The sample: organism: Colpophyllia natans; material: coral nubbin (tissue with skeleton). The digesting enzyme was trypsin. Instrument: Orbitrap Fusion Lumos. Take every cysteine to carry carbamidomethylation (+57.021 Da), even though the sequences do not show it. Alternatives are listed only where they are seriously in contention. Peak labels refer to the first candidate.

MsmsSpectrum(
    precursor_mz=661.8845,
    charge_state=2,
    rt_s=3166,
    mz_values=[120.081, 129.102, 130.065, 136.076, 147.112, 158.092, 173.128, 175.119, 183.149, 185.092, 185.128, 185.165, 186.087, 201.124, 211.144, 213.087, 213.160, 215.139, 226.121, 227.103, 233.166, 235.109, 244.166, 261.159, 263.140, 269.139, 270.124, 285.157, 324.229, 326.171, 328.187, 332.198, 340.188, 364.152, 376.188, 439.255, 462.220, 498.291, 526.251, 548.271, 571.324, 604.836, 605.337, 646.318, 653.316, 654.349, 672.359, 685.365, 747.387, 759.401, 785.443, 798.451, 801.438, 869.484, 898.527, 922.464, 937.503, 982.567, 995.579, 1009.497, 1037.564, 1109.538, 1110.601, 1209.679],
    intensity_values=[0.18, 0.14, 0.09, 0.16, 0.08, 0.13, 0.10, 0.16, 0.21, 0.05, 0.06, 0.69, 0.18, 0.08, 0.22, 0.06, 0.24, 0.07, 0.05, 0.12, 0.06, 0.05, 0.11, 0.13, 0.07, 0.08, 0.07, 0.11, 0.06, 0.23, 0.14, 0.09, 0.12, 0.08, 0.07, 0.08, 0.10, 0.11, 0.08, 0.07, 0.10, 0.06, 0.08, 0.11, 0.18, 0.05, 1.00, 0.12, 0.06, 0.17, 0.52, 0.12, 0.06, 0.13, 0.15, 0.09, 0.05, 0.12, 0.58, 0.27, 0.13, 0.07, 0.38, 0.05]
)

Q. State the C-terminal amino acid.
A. K, lysine.

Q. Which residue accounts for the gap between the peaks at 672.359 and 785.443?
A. The two peaks differ by 113.084; this matches leucine or isoleucine (L/I), residue mass 113.084.

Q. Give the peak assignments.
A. 147.112 y1 +K | 462.220 y4 +EGE | 672.359 y6 +PI | 785.443 y7 +L | 898.527 y8 +I | 995.579 y9 +P | 498.291 y9²⁺ | 1110.601 y10 +D | 1209.679 y11 +V | 605.337 y11²⁺ | 213.160 b2 +LV | 328.187 b3 +D | 129.102 y1-H2O | 654.349 y6-H2O | 185.165 a2 | 183.149 internal PI-CO | 185.092 internal DP-CO | 211.144 internal PI | 213.087 internal DP | 324.229 internal PIL | 326.171 internal DPI | 340.188 internal PIE | 439.255 internal DPIL | 526.251 internal PIEGE

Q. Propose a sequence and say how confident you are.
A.
  LVDPILPIEGEK, probability 99%